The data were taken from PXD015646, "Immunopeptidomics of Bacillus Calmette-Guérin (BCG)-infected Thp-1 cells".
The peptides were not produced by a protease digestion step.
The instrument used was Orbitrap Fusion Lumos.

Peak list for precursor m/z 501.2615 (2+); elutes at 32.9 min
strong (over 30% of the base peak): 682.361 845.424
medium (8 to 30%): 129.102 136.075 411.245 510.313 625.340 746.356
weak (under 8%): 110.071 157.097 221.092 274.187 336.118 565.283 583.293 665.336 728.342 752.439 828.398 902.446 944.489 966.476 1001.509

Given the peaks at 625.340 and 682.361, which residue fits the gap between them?
The spacing comes out at 57.021. That corresponds to glycine (G), residue mass 57.021.

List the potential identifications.
1. GVYGDVHRV (very strong)

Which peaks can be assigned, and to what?
274.187 is y2 | 411.245 is y3 | 510.313 is y4 | 625.340 is y5 | 682.361 is y6 | 845.424 is y7 | 944.489 is y8 | 157.097 is b2 | 665.336 is y6-NH3 | 828.398 is y7-NH3 | 129.102 is a2 | 1001.509 is precursor | 221.092 is internal-YG | 336.118 is internal-YGD | 110.071 is Imm-H | 136.075 is Imm-Y